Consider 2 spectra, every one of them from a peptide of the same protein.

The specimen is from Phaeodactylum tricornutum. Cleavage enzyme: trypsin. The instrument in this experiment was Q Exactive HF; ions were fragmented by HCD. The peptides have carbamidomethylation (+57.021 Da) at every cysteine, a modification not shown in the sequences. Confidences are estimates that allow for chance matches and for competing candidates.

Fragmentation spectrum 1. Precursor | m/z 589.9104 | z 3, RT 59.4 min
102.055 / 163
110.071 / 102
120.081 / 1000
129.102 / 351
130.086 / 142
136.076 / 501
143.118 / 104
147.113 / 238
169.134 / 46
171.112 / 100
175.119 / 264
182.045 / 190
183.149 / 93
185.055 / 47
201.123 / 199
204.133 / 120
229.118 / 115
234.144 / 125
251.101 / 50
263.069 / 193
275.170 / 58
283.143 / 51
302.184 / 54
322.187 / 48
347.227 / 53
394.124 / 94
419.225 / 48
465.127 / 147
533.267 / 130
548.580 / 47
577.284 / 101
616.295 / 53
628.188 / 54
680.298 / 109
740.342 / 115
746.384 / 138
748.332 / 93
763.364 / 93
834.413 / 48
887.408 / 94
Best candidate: DM[Oxidation]SDYIEAFM[Oxidation]NGSAGK 0.99
Fragment ions:
- 102.055: imm(E)
- 120.081: imm(F)
- 129.102: y1-H2O
- 130.086: y1-NH3
- 136.076: imm(Y)
- 147.113: y1
- 204.133: y2
- 263.069: b2
- 275.170: y3
- 419.225: y5
- 465.127: b4
- 533.267: y6
- 628.188: b5
- 680.298: y7
- 834.413: y9-CH4SO

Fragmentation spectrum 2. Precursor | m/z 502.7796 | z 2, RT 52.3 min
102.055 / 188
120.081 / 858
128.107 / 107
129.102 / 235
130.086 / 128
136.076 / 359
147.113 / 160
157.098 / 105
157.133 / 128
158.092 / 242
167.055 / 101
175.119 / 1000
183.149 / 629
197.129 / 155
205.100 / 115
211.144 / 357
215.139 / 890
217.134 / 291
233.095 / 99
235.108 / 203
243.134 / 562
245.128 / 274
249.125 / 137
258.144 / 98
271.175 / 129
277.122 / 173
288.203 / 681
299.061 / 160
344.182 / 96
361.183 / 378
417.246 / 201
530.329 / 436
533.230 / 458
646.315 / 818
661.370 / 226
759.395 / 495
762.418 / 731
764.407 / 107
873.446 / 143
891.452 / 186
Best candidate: LETMIEIR 0.90
Fragment ions:
- 102.055: imm(E)
- 158.092: y1-NH3
- 175.119: y1
- 205.100: int TM-CO
- 215.139: a2
- 233.095: int TM
- 243.134: b2
- 271.175: y2-NH3
- 288.203: y2
- 344.182: b3
- 417.246: y3
- 530.329: y4
- 661.370: y5
- 762.418: y6
- 873.446: y7-H2O
- 891.452: y7
Looks chimeric with: FPIIGDADR [z=2] - b2 245.128, y3 361.183, y5 533.230, y6 646.315, y7 759.395

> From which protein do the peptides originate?
GLNA, glutamine synthase (GLNA, B7G6Q6).

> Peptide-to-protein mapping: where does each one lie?
DMSDYIEAFMNGSAGK (428-443), LETMIEIR (664-671).

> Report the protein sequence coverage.
Coverage 3% (24/716 residues).